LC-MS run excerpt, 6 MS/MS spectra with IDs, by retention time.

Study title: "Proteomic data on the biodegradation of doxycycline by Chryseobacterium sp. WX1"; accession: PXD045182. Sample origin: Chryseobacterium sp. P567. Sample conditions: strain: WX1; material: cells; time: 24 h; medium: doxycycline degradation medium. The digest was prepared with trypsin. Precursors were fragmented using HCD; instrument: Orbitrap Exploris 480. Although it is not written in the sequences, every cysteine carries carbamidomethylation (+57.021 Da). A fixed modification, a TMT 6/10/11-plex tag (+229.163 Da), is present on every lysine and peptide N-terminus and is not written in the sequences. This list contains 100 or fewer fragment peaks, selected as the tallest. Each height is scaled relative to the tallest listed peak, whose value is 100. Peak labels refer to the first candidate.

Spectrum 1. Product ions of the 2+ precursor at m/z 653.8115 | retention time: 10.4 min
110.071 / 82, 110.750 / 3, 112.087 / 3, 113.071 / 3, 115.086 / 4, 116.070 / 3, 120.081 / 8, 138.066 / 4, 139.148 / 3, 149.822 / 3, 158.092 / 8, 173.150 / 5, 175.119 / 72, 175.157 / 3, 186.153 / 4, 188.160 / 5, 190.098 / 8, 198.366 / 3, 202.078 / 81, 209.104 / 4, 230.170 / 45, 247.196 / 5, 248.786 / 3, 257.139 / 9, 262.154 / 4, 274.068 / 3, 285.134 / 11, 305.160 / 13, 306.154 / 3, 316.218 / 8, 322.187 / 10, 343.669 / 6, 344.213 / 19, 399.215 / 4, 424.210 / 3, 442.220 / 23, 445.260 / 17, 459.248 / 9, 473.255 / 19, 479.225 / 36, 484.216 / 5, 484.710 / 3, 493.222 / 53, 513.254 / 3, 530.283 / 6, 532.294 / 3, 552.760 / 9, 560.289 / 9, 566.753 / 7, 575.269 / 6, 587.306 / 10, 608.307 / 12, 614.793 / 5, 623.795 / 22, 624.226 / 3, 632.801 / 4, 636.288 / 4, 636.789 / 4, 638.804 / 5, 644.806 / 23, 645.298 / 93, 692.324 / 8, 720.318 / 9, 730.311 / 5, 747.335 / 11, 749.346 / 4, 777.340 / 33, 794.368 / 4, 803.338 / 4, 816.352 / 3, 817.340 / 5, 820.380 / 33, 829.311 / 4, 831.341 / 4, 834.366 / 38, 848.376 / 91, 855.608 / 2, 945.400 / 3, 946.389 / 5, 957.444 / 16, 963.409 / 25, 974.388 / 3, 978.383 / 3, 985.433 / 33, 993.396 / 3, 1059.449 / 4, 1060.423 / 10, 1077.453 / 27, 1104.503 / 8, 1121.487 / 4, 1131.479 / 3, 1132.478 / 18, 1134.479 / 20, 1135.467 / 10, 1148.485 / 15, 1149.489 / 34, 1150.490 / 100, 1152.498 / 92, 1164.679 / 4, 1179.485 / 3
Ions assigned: y1 at 175.119, y2 at 322.187, y3 at 459.248, y4 at 530.283, y5 at 587.306, y6 at 747.335, y7 at 834.366, y8 at 963.409, b1 at 344.213, b2 at 473.255, b3 at 560.289, b4 at 720.318, b5 at 777.340, b6 at 848.376, b7 at 985.433, b7²⁺ at 493.222, b8²⁺ at 566.753, y1-NH3 at 158.092, y2-NH3 at 305.160, y3-NH3 at 442.220, y4-NH3 at 513.254, y6-NH3 at 730.311, y7-H2O at 816.352, y7-NH3 at 817.340, y8-H2O at 945.400, y8-NH3 at 946.389, b7-H2O²⁺ at 484.216, b7-NH3²⁺ at 484.710, a1 at 316.218, a2 at 445.260, a3 at 532.294, a4 at 692.324, a5 at 749.346, a6 at 820.380, a7 at 957.444, precursor-H2O²⁺ at 644.806, precursor-NH3²⁺ at 645.298, int(AH) at 209.104, int(HF-CO) at 257.139, int(HF) at 285.134, immonium H at 110.071, immonium R-NH3 at 112.087, immonium F at 120.081, tag ion at 230.170
Best hit: NESCGAHFR
Assignment confidence: very high
Calculated monoisotopic mass: 1305.6087 Da | Intensity explained: 58% | Stretches of unproven order: none

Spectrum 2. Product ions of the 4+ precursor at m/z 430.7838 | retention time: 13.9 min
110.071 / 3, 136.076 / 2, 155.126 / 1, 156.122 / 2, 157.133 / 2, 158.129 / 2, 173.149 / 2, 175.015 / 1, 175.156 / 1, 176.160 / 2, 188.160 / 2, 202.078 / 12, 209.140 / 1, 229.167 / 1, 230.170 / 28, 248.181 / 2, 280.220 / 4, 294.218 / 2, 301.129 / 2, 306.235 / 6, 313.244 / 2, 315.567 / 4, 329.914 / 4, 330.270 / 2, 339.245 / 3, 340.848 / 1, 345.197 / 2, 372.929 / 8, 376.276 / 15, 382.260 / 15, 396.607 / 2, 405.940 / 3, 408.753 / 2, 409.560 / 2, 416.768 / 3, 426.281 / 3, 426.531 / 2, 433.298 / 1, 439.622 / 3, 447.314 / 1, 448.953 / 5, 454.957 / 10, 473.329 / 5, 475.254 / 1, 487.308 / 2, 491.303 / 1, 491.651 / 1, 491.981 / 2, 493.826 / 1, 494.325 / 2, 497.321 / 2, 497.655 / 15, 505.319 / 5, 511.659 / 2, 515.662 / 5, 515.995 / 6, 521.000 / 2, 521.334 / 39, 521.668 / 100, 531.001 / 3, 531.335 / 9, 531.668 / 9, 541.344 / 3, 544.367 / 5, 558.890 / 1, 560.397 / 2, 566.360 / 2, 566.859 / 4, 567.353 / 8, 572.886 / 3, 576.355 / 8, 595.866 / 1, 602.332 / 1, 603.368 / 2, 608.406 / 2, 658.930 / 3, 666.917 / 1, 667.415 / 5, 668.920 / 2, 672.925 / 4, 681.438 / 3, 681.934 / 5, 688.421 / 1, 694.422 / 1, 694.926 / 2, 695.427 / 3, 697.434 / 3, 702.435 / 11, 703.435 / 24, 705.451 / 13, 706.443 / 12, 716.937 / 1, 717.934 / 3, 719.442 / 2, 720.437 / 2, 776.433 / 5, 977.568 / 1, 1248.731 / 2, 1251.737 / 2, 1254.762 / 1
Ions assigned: y1 at 376.276, y2 at 505.319, y3 at 576.355, y5 at 776.433, y6²⁺ at 567.353, b1²⁺ at 294.218, b2³⁺ at 315.567, b3³⁺ at 339.245, b4²⁺ at 572.886, b4³⁺ at 382.260, b5²⁺ at 608.406, b5³⁺ at 405.940, b6²⁺ at 672.925, b6³⁺ at 448.953, y2-H2O at 487.308, precursor-H2O⁴⁺ at 426.281, precursor-NH3⁴⁺ at 426.531, tag ion at 230.170
Best hit: KKAEAEK
Assignment confidence: high
Calculated monoisotopic mass: 1719.1066 Da | Intensity explained: 22% | Stretches of unproven order: none

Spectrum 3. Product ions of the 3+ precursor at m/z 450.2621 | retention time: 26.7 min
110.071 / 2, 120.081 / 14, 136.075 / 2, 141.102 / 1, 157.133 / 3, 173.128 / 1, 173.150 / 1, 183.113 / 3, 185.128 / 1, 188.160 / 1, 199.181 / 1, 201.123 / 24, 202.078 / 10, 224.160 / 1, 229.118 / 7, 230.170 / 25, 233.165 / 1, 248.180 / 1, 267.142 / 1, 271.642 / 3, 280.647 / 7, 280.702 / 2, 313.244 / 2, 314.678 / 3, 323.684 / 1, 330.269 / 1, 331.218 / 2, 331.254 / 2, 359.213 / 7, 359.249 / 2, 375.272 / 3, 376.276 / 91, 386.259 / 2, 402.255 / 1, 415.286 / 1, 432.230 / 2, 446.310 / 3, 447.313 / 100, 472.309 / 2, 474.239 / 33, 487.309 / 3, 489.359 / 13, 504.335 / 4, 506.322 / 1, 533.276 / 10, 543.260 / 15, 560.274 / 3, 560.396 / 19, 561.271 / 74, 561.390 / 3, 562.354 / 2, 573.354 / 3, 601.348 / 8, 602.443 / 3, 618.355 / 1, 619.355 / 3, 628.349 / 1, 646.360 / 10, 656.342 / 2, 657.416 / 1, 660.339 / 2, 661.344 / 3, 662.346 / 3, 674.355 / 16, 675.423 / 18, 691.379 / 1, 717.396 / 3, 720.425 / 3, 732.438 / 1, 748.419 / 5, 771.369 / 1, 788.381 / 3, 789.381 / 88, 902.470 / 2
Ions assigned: y1 at 376.276, y2 at 447.313, y2²⁺ at 224.160, y3 at 560.396, y3²⁺ at 280.702, y4 at 675.423, b1 at 359.213, b2 at 474.239, b3 at 561.271, b4 at 674.355, b5 at 789.381, b6 at 902.470, y1-NH3 at 359.249, y4-H2O at 657.416, b3-H2O at 543.260, b4-H2O at 656.342, b5-H2O at 771.369, a1 at 331.218, a3 at 533.276, a4 at 646.360, int(LA-CO) at 157.133, int(SI-CO) at 173.128, int(SI-H2O) at 183.113, int(LA) at 185.128, int(SI) at 201.123, int(ID) at 229.118, tag ion at 230.170
Best hit: EDSIDLAK
Assignment confidence: high
Calculated monoisotopic mass: 1347.7651 Da | Intensity explained: 80% | Stretches of unproven order: none

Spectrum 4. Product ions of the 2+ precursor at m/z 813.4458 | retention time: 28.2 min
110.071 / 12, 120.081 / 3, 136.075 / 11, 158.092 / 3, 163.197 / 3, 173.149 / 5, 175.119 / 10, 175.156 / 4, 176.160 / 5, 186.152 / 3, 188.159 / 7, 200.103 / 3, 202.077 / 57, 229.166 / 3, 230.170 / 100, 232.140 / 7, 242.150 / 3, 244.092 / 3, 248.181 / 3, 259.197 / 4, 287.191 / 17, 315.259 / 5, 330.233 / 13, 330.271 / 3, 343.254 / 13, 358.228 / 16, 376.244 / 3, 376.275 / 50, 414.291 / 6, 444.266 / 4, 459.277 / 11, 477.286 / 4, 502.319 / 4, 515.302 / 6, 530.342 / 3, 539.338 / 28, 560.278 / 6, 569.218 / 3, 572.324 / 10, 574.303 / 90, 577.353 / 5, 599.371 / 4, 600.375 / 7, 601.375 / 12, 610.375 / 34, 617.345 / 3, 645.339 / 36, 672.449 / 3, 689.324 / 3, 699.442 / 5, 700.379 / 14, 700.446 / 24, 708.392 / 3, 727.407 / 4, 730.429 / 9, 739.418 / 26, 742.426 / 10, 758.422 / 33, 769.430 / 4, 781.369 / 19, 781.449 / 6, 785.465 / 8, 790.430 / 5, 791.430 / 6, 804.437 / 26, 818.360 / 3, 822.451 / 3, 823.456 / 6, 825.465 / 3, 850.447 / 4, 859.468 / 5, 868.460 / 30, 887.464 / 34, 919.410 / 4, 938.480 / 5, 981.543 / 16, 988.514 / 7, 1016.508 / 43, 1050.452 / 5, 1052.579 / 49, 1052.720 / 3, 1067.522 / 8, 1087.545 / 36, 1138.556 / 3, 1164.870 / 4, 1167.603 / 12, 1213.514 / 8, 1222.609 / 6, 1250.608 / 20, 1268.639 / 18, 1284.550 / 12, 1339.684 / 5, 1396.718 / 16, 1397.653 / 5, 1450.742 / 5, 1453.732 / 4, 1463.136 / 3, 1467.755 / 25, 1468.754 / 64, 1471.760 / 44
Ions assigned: y1 at 376.275, y2 at 539.338, y3 at 610.375, y4 at 739.418, y5 at 868.460, y6 at 981.543, y7 at 1052.579, y8 at 1167.603, y10 at 1339.684, b1 at 287.191, b2 at 358.228, b3 at 459.277, b4 at 574.303, b5 at 645.339, b6 at 758.422, b7 at 887.464, b8 at 1016.508, b9 at 1087.545, b10 at 1250.608, y5-H2O at 850.447, a1 at 259.197, a2 at 330.233, a5 at 617.345, a6 at 730.429, a7 at 859.468, a8 at 988.514, a10 at 1222.609, precursor-H2O²⁺ at 804.437, immonium Y at 136.075, tag ion at 230.170
Best hit: GATDALEEAYK
Assignment confidence: very high
Calculated monoisotopic mass: 1624.8714 Da | Intensity explained: 56% | Stretches of unproven order: none

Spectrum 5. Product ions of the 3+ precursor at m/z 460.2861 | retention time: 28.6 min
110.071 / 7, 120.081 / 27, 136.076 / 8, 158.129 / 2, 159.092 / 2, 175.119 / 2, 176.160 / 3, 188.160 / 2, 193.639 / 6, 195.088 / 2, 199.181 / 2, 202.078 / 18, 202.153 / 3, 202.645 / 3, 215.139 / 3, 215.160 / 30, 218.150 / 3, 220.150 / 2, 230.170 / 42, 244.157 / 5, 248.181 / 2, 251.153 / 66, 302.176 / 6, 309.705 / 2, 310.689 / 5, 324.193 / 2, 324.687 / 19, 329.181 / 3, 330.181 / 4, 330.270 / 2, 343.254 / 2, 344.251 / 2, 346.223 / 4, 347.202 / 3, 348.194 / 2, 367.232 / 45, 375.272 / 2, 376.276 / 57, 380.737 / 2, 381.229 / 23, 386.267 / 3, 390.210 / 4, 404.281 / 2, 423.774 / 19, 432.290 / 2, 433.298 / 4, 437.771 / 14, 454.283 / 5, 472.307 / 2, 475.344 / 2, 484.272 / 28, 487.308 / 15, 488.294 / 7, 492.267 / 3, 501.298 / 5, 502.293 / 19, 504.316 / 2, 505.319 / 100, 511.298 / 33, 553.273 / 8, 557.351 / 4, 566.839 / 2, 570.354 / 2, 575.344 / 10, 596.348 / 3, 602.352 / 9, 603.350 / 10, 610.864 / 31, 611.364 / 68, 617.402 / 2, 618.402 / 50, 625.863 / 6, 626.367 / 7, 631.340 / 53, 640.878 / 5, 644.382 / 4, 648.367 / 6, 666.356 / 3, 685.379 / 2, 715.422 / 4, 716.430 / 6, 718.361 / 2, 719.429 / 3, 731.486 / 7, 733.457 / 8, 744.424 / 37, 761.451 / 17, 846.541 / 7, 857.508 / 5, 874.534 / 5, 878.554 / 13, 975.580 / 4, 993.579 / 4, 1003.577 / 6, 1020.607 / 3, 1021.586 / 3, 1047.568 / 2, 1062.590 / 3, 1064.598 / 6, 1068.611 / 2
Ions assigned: y1 at 376.276, y2 at 505.319, y3 at 618.402, y3²⁺ at 309.705, y4 at 731.486, y5 at 878.554, y6 at 993.579, b1²⁺ at 193.639, b2 at 501.298, b2²⁺ at 251.153, b3 at 648.367, b3²⁺ at 324.687, b4 at 761.451, b4²⁺ at 381.229, b5 at 874.534, b5²⁺ at 437.771, b6 at 1003.577, b6²⁺ at 502.293, y2-H2O at 487.308, y2-NH3 at 488.294, y2-H2O²⁺ at 244.157, y6-H2O at 975.580, b2-NH3 at 484.272, b3-NH3 at 631.340, b4-NH3 at 744.424, b5-NH3 at 857.508, a4 at 733.457, a5 at 846.541, precursor-H2O³⁺ at 454.283, immonium F at 120.081, tag ion at 230.170
Best hit: RDFLIEK
Assignment confidence: high
Calculated monoisotopic mass: 1377.8386 Da | Intensity explained: 59% | Stretches of unproven order: none

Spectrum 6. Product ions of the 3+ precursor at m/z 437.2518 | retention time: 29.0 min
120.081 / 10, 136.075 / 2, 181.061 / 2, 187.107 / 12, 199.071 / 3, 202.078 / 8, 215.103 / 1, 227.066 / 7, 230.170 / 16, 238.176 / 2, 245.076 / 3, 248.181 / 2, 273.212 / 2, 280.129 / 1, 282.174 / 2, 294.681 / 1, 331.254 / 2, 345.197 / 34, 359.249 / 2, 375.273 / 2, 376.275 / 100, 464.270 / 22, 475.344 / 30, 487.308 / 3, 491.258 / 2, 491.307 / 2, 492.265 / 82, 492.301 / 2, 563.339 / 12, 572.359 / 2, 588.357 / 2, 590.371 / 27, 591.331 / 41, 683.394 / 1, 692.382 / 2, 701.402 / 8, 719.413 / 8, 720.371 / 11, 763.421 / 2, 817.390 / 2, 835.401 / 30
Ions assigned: y1 at 376.275, y2 at 475.344, y2²⁺ at 238.176, y3 at 590.371, y4 at 719.413, b1 at 345.197, b2 at 492.265, b3 at 591.331, b4 at 720.371, b5 at 835.401, y1-NH3 at 359.249, y3-H2O at 572.359, y4-H2O at 701.402, b5-H2O at 817.390, a2 at 464.270, a3 at 563.339, a4 at 692.382, int(DV-CO) at 187.107, int(DV) at 215.103, int(ED-H2O) at 227.066, int(ED) at 245.076, immonium F at 120.081, tag ion at 230.170
Best hit: DFVEDVK
Assignment confidence: high
Calculated monoisotopic mass: 1308.7331 Da | Intensity explained: 92% | Stretches of unproven order: none